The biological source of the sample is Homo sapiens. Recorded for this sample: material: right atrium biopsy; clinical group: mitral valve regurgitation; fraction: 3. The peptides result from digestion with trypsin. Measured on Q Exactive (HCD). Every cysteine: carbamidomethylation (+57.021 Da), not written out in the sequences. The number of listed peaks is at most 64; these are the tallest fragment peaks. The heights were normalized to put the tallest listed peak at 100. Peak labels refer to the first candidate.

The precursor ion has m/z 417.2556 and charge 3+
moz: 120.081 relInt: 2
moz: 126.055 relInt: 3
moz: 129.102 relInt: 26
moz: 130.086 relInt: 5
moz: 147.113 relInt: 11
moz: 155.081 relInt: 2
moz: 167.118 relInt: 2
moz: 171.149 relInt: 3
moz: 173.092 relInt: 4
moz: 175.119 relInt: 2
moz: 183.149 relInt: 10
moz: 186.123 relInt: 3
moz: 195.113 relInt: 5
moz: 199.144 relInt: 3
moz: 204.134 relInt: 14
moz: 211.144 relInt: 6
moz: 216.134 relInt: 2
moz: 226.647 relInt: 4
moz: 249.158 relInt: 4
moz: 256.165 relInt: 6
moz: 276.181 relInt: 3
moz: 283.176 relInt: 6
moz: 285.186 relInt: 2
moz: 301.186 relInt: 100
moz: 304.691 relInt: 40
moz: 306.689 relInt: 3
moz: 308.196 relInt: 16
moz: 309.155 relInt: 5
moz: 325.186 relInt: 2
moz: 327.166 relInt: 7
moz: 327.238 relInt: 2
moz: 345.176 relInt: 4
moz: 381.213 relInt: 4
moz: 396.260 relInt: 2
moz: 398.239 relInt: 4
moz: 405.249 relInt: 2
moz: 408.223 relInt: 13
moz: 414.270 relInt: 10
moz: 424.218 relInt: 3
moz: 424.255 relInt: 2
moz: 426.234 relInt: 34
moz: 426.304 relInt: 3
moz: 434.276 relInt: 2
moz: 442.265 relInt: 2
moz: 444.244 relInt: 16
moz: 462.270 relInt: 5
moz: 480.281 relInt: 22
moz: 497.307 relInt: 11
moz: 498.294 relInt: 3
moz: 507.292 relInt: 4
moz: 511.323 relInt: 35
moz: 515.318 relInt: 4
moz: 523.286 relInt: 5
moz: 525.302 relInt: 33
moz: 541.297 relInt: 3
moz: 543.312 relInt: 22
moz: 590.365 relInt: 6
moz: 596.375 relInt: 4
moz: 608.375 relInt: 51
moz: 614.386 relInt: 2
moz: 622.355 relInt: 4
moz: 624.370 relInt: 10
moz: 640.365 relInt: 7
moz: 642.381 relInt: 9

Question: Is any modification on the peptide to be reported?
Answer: No reportable modification.

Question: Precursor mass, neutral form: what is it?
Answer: 1248.745 Da [(m/z − 1.00728) × 3].

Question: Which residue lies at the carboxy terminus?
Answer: Lysine, i.e. K.

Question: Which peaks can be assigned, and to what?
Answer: y3 301.19 | y6 608.38 | y6++ 304.69 | y5 511.32 | b4-H2O 426.23 | b5-H2O 525.30 | y1-H2O 129.10 | b5 543.31 | internal PPL 308.20 | b4 444.24 | y2 204.13 | y1 147.11 | internal PL-CO 183.15 | b6-H2O 624.37 | y4 414.27 | b6 642.38 | b3-H2O 327.17 | y3-H2O 283.18 | y5++ 256.17 | internal PL 211.14 | internal PPLPG 462.27 | y1-NH3 130.09 | internal PP 195.11 | a5 515.32 | b3 345.18 | b3++ 173.09 | internal VV 199.14 | y2-H2O 186.12 | internal KVVV 426.30 | internal VV-CO 171.15 | internal PG 155.08 | a6 614.39 | internal PPLP 405.25 | internal KVV 327.24 | internal SK 216.13 | internal PP-CO 167.12 | y4-H2O 396.26

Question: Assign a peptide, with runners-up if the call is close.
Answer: ESKVVVPPLPGK (very strong, 99%)

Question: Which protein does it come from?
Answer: Sorting nexin-3 (SNX3, O60493), residues 84 to 95.

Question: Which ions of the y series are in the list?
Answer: y1, y2, y3, y4, y5 and y6.

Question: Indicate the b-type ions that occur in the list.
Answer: b3, b4, b5 and b6.